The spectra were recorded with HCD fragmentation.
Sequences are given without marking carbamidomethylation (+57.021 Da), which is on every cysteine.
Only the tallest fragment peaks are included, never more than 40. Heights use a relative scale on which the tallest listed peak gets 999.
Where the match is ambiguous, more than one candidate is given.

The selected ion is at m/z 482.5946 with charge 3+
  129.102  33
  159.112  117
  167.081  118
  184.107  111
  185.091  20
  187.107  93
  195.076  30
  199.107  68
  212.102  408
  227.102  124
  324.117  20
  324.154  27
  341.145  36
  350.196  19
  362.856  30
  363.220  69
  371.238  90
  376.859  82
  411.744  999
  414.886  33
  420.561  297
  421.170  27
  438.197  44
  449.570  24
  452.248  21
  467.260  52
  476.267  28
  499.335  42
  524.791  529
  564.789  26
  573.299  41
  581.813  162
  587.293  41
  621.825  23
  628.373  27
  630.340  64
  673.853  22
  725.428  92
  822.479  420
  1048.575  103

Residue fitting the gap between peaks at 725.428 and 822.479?
For a gap of 97.051, the match is proline (P), with residue mass 97.053.

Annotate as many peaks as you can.
y3 (371.24); y4 (499.34); y5 (628.37); y6 (725.43); y6++ (363.22); y7 (822.48); y7++ (411.74); y8++ (476.27); y9 (1048.58); y9++ (524.79); y10++ (581.81); y11++ (630.34); y11+++ (420.56); y12++ (673.85); y12+++ (449.57); b2 (187.11); y8-H2O++ (467.26); y10-NH3++ (573.30); y11-NH3++ (621.83); a2 (159.11); int(SP-H2O) (167.08); int(PN-CO) (184.11); int(SP) (185.09); int(PE-CO) (199.11); int(PN) (212.10); int(PE) (227.10); int(PEP) (324.15); int(NPE) (341.15); int(PNPE) (438.20); int(PPEK) (452.25)

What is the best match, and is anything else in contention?
VSPNPEPPEKPVR
How sure: near certain, 99%